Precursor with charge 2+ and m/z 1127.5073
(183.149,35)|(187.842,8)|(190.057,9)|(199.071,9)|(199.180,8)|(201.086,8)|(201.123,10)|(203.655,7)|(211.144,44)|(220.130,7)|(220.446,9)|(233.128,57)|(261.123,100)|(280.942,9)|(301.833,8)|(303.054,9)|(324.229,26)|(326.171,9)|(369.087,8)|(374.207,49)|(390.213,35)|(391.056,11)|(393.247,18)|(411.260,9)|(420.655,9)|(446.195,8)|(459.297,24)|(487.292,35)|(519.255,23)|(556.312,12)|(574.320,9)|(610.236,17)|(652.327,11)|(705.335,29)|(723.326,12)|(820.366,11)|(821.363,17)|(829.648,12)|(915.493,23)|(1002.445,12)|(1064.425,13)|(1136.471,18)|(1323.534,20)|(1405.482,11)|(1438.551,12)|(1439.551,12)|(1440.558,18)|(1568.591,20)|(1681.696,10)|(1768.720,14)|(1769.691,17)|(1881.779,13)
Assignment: YPIISIEDGMAEDDWEGWK
Estimated confidence: confident, 99%
Alternatives: nothing close
Formula: C102H144N22O34S | Monoisotopic mass: 2252.9936 Da | Precursor error: +2.9 ppm | Matched intensity: 62% | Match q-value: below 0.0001 | Precursor neutral mass: 2253.000 Da
Fragment annotation:
| m/z | ion |
|---|---|
| 390.213 | y3 |
| 519.255 | y4 |
| 705.335 | y5 |
| 820.366 | y6 |
| 1064.425 | y8 |
| 1323.534 | y11 |
| 1438.551 | y12 |
| 261.123 | b2 |
| 374.207 | b3 |
| 487.292 | b4 |
| 574.320 | b5 |
| 556.312 | b5-H2O |
| 233.128 | a2 |
| 459.297 | a4 |
| 183.149 | int. PI-CO |
| 201.086 | int. AE |
| 201.123 | int. IS |
| 211.144 | int. PI |
| 324.229 | int. PII |
| 411.260 | int. PIIS |
| 1439.551 | y12+i |
| 1440.558 | y12+2i |

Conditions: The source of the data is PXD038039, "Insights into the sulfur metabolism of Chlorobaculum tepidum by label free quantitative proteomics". The analysed material came from Chlorobaculum tepidum TLS. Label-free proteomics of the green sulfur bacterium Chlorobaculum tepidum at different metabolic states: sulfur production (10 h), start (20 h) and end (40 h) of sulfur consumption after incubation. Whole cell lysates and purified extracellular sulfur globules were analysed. Enzymatic digestion was performed using trypsin. Ion dissociation was performed by HCD.